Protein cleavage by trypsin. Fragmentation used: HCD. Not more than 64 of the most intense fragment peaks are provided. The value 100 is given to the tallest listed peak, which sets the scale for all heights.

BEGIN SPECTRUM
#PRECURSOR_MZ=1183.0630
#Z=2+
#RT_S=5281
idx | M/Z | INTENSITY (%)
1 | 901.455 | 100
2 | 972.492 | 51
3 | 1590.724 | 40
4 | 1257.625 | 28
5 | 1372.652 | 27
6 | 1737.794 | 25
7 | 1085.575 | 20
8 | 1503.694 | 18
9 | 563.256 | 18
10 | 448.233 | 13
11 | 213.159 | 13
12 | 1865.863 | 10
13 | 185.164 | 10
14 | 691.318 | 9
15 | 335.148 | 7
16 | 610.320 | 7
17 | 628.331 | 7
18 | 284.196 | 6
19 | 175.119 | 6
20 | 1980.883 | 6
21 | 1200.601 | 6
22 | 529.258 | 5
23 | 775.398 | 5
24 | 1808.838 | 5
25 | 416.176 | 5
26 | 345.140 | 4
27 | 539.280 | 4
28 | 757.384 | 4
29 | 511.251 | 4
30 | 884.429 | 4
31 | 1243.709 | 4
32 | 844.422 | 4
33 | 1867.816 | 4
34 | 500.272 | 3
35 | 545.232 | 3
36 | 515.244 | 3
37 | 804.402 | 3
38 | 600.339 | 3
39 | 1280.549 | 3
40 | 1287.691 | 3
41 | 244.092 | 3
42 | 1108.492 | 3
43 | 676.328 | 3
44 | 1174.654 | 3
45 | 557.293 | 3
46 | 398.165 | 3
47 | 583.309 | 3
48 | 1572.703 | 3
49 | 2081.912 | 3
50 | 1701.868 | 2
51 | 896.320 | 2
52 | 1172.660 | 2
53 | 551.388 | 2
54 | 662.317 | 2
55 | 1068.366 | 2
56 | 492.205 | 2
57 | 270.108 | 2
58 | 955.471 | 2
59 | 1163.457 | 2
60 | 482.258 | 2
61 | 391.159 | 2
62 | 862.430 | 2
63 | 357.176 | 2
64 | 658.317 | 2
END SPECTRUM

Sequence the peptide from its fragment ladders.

Taking the precursor at m/z 1183.0630 with its charge of 2+, we get a neutral mass of 2364.111 Da.

y series (read from the C-terminus; start 19.018, water plus a proton):
y1 175.119: +156.101 = R
y2 335.148: +160.029 = C(+57.02)
y3 448.233: +113.085 = L/I
y4 563.256: +115.023 = D
y5 691.318: +128.062 = Q
y6 804.402: +113.084 = L/I
y7 901.455: +97.053 = P
y8 972.492: +71.037 = A
y9 1085.575: +113.083 = L/I
y10 1200.601: +115.026 = D
y11 1257.625: +57.024 = G
y12 1372.652: +115.027 = D
y13 1503.694: +131.042 = M
y14 1590.724: +87.030 = S
y15 1737.794: +147.070 = F
y16 1808.838: +71.044 = A
y17 1865.863: +57.025 = G
y18 1980.883: +115.020 = D
y19 2081.912: +101.029 = T
Delta mass, final y ion to intact peptide (MH+): 283.21 = residues left unassigned

In the b series, reading runs from the N-terminus and begins at a proton (1.007):
b2 213.159: +212.152 = a gap that could be L/I + V
b3 284.196: +71.037 = A
b5 500.272: +216.076 = a gap that could be D + T, or E + S
b6 557.293: +57.021 = G
b7 628.331: +71.038 = A
b8 775.398: +147.067 = F
b9 862.430: +87.032 = S
b11 1108.492: +246.062 = a gap that could be D + M
b13 1280.549: +172.057 = a gap that could be D + G

Result: <212.152>ATDGAFSMDGDLAPLQDLC(+57.02)R, incomplete where a mass is shown. L stands for leucine or isoleucine, which have the same mass.

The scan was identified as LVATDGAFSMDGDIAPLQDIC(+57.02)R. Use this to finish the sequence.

212.152 Da is LV, whose residues add up to 212.152.
The whole peptide comes to 2364.109 Da, against 2364.111 measured.

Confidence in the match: confident
Identified fragments:
- y1, 175.119
- a2, 185.164
- b2, 213.159
- internal-QD, 244.092
- b3, 284.196
- y2, 335.148
- internal-ATDG, 345.140
- internal-LQD, 357.176
- internal-DGAF, 391.159
- y3, 448.233
- b5-H2O, 482.258
- b5, 500.272
- b6-H2O, 539.280
- b6, 557.293
- y4, 563.256
- a7, 600.339
- b7-H2O, 610.320
- b7, 628.331
- y5, 691.318
- b8-H2O, 757.384
- b8, 775.398
- y6, 804.402
- b9-H2O, 844.422
- b9, 862.430
- y7-NH3, 884.429
- y7, 901.455
- y8-NH3, 955.471
- y8, 972.492
- y9, 1085.575
- b11, 1108.492
- y10, 1200.601
- y11, 1257.625
- b13, 1280.549
- y12, 1372.652
- y13, 1503.694
- y14-H2O, 1572.703
- y14, 1590.724
- y15, 1737.794
- y16, 1808.838
- y17, 1865.863
- y18, 1980.883
- y19, 2081.912
Likely also present: KPLVIIAEDVDGEALSTLVLNR (2+), giving b5 551.388, y11 1172.660, y12 1287.691, y16 1701.868